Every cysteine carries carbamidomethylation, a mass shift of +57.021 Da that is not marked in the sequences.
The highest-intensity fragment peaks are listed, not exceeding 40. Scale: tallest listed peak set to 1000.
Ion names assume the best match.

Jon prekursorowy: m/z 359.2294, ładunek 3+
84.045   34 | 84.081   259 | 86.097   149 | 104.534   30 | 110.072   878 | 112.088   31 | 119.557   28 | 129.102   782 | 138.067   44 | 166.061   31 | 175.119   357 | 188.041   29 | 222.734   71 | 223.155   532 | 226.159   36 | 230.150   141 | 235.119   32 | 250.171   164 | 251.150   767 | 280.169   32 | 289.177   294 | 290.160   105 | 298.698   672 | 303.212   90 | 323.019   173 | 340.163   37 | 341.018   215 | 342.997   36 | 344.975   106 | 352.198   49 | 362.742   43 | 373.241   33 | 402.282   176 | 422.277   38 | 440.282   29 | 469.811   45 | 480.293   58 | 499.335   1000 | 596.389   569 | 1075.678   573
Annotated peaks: {"y1 +R": 175.119, "y2 +K": 303.212, "y3 +V": 402.282, "y4 +P": 499.335, "y4^2": 250.171, "y5 +P": 596.389, "y5^2": 298.698, "y6^2 +K": 362.742, "y8^2 +LT": 469.811, "b2 +HL": 251.150, "b3 +T": 352.198, "b4 +K": 480.293, "b5^2 +P": 289.177, "b5-H2O^2": 280.169, "a2": 223.155, "parent": 1075.678, "TK internal": 230.150, "KPPV internal": 422.277, "immonium K-NH3": 84.081, "immonium L/I": 86.097, "immonium H": 110.072, "immonium R-NH3": 112.088}
Putative peptide: HLTKPPVKR - secure
Molecular formula: C49H86N16O11
Theoretical neutral mass: 1074.6662 Da
Matched intensity: 79%
From protein: DUF6699 domain-containing protein (BJF96_g31, A0A2J8EHD7)
Residues: 77-85
Neutral mass: 1074.666 Da

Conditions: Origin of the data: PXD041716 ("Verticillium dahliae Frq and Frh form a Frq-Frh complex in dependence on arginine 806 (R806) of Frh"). Sample origin: Verticillium dahliae JR2. Sample conditions: strain: JR2; material: mycelium; medium: simulated xylem medium; time: 2 days; extract: GFP pull-down eluate. Peptides were generated by digestion with trypsin. Instrument: Q Exactive HF. Charge deconvolution was applied to those fragments whose charge was readable.